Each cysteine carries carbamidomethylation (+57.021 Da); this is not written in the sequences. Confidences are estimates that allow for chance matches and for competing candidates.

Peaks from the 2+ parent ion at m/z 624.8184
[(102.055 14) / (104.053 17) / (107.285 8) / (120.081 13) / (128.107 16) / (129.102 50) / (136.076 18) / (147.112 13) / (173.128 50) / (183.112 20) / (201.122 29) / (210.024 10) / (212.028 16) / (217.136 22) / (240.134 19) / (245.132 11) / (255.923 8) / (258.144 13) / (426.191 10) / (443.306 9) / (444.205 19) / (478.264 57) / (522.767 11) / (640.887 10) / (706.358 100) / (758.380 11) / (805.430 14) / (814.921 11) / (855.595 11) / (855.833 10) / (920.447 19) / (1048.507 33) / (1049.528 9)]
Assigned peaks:
104.05  immonium M
129.10  y1-H2O
136.08  immonium Y
147.11  y1
173.13  a2
183.11  b2-H2O
201.12  b2
240.13  b3-H2O
258.14  b3
426.19  b5-H2O
444.21  b5
478.26  y4
706.36  y6
805.43  y7
920.45  y8
1048.51  y10
Peptide call: VTGADVPMPYAK, confident, 99%
Chemical formula: C56H89N13O17S | Theoretical neutral mass: 1247.6220 Da | Mass error: +0.2 ppm | Intensity explained: 70% | Bond coverage: 7 of 11 | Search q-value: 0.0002 | Stretches of unproven order: V1-T2, P7-M8, P9-A11

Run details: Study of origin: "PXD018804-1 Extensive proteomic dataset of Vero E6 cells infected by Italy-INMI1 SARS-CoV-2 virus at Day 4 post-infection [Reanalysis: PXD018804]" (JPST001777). Conditions of this sample: organism: Chlorocebus sabaeus and SARS-CoV-2; strain: Vero E6 cells; virus isolate Italy-INMI1; material: cells; treatment: SARS-CoV-2 infection; dose: multiplicity of infection 0.01; time: 4 days post-infection. The protease used was trypsin. Acquisition instrument: Q Exactive HF.